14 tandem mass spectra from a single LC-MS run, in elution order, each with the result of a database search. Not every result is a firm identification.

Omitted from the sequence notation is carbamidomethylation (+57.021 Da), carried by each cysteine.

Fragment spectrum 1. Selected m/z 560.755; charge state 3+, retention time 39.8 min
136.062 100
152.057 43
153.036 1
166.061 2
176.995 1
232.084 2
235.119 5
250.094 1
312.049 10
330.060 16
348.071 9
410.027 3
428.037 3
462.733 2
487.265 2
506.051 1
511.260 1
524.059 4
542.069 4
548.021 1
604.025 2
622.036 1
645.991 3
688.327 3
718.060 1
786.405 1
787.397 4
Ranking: unassigned
Observed mass: 1679.243 Da

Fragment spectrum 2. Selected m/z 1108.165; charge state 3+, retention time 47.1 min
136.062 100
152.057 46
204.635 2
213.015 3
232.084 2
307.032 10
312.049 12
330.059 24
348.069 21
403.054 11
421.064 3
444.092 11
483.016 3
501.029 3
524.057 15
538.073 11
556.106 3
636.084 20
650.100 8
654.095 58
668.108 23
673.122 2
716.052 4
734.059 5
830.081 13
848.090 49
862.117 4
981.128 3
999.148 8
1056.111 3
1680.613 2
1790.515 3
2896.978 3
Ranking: not identified
Observed mass: 3321.473 Da

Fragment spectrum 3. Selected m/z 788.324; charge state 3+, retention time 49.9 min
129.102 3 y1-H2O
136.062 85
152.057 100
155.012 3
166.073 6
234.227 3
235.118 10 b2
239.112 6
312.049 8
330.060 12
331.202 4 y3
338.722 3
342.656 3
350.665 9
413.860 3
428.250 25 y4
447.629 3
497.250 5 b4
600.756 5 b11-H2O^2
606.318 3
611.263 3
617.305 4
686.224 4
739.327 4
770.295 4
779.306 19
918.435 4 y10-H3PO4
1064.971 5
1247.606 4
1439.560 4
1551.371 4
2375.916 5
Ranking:
  HPVYHPEEGGDEGGSGYS[Phospho]PPSK (possible, 50%)
  HPVYHPEEGGDEGGS[Phospho]GYSPPSK (unlikely, 10%)
Observed mass: 2361.950 Da

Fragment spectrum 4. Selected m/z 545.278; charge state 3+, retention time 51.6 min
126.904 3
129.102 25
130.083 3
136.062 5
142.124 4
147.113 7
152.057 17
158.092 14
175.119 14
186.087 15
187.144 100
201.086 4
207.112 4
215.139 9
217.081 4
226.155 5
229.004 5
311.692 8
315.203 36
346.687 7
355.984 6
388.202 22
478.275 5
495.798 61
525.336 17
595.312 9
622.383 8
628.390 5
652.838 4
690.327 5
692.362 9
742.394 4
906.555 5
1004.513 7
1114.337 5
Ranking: unidentified
Observed mass: 1632.812 Da

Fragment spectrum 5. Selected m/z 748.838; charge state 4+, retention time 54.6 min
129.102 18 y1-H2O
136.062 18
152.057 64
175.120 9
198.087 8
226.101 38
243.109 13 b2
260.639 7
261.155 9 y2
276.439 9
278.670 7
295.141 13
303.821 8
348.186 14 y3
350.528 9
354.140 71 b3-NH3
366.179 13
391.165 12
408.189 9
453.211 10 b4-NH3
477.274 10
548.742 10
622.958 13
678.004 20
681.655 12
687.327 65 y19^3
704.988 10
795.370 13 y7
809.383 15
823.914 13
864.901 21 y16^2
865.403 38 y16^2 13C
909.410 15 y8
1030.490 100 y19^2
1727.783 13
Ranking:
  QNQVAS[Phospho]PQPPHPGEITNAHNSSCISNK (probable, 90%)
PTMs: phosphorylation on S6 | Molecular formula: C120H191N40O46PS | Observed mass: 2991.323 Da | Stretches of unproven order: Q1-N2, Q3-Q8, P9-H11, P12-H19, S21-I24, N26-K27

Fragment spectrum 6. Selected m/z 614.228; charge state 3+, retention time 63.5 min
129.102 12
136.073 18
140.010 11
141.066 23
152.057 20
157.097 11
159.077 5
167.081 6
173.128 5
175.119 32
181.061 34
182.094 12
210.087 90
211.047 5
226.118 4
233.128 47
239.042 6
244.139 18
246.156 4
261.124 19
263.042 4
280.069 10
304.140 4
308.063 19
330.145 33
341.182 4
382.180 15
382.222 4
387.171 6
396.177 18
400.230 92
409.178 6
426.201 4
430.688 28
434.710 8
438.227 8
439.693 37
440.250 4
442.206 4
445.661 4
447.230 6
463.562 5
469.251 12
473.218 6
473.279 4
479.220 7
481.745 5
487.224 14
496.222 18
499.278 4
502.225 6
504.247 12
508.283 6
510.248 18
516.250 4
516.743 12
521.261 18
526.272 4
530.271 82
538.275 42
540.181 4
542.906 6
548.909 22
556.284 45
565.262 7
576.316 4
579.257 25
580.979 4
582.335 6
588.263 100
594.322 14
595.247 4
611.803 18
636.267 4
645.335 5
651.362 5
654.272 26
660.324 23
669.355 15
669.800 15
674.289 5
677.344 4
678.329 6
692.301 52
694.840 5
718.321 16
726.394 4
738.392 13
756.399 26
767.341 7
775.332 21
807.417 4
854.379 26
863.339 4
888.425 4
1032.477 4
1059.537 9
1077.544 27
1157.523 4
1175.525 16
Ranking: not identified
Observed mass: 1839.662 Da

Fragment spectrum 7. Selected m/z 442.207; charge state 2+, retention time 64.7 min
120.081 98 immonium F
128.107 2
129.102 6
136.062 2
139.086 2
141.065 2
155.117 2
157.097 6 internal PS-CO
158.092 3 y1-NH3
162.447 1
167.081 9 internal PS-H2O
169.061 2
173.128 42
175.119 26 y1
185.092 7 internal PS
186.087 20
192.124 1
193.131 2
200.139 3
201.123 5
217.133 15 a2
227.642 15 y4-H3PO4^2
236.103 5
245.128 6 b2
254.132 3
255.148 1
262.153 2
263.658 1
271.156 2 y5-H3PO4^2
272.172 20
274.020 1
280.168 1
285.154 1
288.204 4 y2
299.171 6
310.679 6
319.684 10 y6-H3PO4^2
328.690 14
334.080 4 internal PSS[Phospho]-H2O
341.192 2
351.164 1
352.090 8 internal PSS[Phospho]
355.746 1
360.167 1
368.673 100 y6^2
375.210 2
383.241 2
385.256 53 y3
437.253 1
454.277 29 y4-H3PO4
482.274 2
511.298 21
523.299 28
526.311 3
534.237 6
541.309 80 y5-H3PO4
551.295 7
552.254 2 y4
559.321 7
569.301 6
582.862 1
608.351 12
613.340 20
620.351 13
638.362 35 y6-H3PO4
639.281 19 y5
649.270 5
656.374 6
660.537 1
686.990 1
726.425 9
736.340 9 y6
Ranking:
  FPSS[Phospho]PLR (probable, 95%)
PTMs: phosphorylation on S4 | Molecular formula: C37H59N10O13P | Observed mass: 882.399 Da | Stretches of unproven order: none

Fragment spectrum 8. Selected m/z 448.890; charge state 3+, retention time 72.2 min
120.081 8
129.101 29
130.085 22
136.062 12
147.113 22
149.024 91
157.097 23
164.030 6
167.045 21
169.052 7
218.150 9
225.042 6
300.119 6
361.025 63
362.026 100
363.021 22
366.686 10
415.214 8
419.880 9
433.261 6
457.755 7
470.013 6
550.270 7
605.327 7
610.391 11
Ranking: unidentified
Observed mass: 1343.648 Da

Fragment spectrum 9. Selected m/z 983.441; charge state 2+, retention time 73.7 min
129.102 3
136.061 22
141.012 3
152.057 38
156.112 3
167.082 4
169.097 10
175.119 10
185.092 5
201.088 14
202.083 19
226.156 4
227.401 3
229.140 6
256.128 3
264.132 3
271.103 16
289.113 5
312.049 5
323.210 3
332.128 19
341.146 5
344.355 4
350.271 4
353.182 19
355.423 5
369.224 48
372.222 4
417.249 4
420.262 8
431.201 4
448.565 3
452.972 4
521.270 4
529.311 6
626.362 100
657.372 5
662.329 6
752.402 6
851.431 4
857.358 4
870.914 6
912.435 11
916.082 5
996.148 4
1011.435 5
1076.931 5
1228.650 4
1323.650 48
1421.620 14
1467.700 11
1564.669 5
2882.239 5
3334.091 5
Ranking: no reliable match
Observed mass: 1964.867 Da

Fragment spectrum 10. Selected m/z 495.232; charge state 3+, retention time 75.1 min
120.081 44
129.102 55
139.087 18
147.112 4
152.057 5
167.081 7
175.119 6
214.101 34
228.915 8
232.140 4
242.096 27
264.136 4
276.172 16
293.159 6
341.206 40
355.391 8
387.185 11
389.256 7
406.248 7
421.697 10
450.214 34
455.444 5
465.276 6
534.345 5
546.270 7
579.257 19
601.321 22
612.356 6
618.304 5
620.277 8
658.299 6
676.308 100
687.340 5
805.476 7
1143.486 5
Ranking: unknown
Observed mass: 1482.674 Da

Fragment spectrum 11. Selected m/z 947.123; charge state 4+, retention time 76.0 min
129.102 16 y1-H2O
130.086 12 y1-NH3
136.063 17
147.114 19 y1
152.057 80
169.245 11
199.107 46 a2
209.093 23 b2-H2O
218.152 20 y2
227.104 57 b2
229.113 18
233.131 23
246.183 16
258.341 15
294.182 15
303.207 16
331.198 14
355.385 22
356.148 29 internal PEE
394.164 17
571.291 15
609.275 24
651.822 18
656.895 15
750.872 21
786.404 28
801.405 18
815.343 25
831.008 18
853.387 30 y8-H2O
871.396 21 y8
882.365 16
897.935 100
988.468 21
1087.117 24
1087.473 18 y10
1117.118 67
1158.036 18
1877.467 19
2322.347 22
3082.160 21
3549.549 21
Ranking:
  EPIPEEQEMDFRPVDEGEECS[Phospho]DSEGSHNEEAK (possible, 55%)
Observed mass: 3784.463 Da

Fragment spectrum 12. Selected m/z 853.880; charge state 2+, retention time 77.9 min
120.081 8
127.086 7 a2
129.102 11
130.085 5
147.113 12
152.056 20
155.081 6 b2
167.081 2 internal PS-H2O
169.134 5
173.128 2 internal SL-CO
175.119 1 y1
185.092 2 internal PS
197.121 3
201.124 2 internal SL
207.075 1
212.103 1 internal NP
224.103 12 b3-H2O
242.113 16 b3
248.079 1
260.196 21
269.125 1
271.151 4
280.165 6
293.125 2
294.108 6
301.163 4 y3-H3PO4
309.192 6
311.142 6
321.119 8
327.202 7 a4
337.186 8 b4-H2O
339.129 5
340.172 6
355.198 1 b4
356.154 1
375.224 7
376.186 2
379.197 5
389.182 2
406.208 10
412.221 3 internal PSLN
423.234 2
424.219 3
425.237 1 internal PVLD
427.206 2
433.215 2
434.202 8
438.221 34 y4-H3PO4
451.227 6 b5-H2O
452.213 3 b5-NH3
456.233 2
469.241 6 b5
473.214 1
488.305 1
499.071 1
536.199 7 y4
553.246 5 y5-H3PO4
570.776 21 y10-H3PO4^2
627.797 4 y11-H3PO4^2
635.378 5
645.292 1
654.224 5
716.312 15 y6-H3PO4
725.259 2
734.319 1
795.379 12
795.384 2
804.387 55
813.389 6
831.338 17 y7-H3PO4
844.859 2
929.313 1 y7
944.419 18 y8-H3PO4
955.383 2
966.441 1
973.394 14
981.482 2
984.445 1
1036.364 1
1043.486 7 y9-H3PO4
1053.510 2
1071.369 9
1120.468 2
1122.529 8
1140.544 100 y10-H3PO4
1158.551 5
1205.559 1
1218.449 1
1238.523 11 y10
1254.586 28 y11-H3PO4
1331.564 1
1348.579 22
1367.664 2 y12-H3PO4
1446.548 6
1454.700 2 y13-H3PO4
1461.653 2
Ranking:
  GPSLNPVLDYDHGS[Phospho]R (confident, 99%)
PTMs: phosphorylation on S14 | Molecular formula: C70H108N21O27P | Observed mass: 1705.745 Da | Stretches of unproven order: G1-P2, P6-L8, D9-D11, H12-S14

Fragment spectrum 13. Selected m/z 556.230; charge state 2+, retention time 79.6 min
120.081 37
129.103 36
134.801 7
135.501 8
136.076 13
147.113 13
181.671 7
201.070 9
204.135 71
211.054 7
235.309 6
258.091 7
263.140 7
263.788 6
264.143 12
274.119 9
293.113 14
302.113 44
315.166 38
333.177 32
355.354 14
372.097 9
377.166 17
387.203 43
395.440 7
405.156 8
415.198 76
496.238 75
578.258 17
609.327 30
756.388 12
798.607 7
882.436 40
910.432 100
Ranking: no confident match
Observed mass: 1110.445 Da

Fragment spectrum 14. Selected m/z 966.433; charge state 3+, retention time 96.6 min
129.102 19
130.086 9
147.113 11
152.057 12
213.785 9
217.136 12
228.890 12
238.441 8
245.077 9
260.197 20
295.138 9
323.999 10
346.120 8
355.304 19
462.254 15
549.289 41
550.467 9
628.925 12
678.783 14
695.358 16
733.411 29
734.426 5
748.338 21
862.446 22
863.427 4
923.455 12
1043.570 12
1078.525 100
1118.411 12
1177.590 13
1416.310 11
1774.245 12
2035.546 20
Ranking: unassigned
Observed mass: 2896.277 Da

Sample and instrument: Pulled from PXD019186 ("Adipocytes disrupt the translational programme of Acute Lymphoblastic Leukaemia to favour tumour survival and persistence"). The sample is from Homo sapiens. Conditions of this sample: strain: Nalm-6; material: leukaemia cells isolated from co-culture; health: acute lymphoblastic leukaemia; medium: RPMI 1640 with 10% FBS; extract: phosphopeptides (TiO2 enrichment). Protein digestion was performed with trypsin. Tandem mass spectra were obtained on Q Exactive.